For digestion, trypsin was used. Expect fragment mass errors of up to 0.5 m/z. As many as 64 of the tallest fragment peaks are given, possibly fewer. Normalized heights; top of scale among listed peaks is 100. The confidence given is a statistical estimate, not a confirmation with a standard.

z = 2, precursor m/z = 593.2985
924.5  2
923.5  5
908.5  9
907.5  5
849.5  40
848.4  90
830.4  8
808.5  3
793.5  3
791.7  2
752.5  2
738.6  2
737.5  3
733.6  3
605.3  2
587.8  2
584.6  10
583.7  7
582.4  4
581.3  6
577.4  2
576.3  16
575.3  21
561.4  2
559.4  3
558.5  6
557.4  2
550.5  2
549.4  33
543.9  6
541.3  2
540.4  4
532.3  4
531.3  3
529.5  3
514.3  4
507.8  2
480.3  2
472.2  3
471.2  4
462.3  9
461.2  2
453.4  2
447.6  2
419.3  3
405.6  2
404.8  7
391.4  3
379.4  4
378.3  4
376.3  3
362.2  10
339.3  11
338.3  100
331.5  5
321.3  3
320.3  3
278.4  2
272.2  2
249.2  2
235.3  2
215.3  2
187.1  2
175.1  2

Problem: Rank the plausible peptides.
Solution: VYDAGVKDYR
Chance of being right: 99%
Next best: none found

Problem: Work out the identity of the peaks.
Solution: 175.1 y1, 321.3 y2-NH3, 338.3 y2, 378.3 b3, 404.8 y7++, 462.3 y8++, 581.3 y4, 584.6 p-H2O++, 605.3 b6, 733.6 b7, 737.5 y6, 738.6 y6 isotope, 808.5 y7, 830.4 b8-H2O, 848.4 b8, 849.5 b8 isotope, 923.5 y8, 924.5 y8 isotope